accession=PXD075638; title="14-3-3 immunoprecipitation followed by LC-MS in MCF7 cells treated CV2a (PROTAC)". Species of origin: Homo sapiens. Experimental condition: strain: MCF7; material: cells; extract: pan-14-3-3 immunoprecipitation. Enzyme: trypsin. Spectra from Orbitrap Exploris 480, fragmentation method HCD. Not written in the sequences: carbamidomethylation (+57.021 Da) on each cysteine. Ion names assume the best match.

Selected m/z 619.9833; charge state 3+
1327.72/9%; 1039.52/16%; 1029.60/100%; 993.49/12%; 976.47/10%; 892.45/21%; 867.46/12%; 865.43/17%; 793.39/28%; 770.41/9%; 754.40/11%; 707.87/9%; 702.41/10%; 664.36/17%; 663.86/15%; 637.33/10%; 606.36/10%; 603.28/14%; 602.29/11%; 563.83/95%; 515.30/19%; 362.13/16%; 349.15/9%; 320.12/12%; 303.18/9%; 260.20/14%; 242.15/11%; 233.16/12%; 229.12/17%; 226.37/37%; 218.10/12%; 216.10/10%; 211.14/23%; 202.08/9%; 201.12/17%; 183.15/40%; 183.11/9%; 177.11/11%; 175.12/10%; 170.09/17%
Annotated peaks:
m/z 260.20: y2 +LK
m/z 754.40: y6
m/z 663.86: y11 2+
m/z 229.12: b2 +LD
m/z 865.43: y7-NH3
m/z 201.12: a2
m/z 664.36: y11 2+ M+1
Likeliest peptide: LDTNSPSIFQHLDELK via the M+1 peak (prob. 40%) / LDTN(+0.98)SPSIFQHLDELK (prob. 15%)
A deamidated peptide is hard to tell from a heavier isotope of the unmodified one.
Neutral mass: 1856.928 Da (M+1 peak)